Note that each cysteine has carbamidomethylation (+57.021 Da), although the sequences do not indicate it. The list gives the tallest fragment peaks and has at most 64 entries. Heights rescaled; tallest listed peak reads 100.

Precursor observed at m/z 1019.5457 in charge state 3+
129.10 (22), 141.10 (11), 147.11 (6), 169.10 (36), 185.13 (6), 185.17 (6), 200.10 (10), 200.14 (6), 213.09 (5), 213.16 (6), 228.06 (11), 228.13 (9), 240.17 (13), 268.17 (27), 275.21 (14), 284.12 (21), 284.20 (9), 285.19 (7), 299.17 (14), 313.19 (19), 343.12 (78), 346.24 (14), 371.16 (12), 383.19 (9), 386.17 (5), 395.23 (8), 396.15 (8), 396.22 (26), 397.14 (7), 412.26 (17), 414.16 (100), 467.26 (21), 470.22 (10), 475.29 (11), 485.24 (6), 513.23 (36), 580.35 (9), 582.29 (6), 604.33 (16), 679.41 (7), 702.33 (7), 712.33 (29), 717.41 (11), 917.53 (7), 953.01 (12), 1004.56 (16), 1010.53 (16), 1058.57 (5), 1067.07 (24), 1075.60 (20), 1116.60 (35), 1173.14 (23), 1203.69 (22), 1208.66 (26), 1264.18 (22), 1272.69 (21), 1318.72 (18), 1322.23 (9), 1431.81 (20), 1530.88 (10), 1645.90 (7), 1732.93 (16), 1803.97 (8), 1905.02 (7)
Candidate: (+43.01)-SDPAVQAIVLDTASDVLDKASSLIEEAKK
P(correct): 99%
Chemical formula: C131H222N34O49 | Mass error: +7.4 ppm | Matched intensity: 93% | Protein match: Talin-1 (TLN1, Q9Y490)
Assigned peaks: 147.11: y1; 275.21: y2; 346.24: y3; 475.29: y4; 604.33: y5; 717.41: y6; 917.53: y8; 1004.56: y9; 1075.60: y10; 1203.69: y11; 1318.72: y12; 1431.81: y13; 1530.88: y14; 1645.90: y15; 1732.93: y16; 1803.97: y17; 1905.02: y18; 953.01: y18++; 1010.53: y19++; 1067.07: y20++; 1116.60: y21++; 1173.14: y22++; 1208.66: y23++; 1272.69: y24++; 1322.23: y25++; 343.12: b3; 414.16: b4; 513.23: b5; 712.33: b7; 129.10: y1-H2O; 1058.57: y10-NH3; 1264.18: y24-NH3++; 228.06: b2-H2O; 396.15: b4-H2O; 386.17: a4; 485.24: a5; 141.10: int. PA-CO; 169.10: int. PA; 185.13: int. AI; 185.17: int. IV-CO; 200.10: int. QA; 200.14: int. KA; 213.09: int. DP; 213.16: int. IV; 228.13: int. VQ; 268.17: int. PAV; 284.12: int. DPA; 284.20: int. AIV; 299.17: int. AVQ; 313.19: int. QAI; 383.19: int. DPAV; 396.22: int. PAVQ; 412.26: int. VQAI; 467.26: int. PAVQA; 580.35: int. PAVQAI

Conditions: Taxon: Homo sapiens. Sample details: clinical group: histologically normal; time: adult; material: natural killer cells; extract: basic reversed-phase peptide fractionation; method: basic reversed-phase fractionation, LTQ Orbitrap Elite; fraction: 13. These are HCD spectra.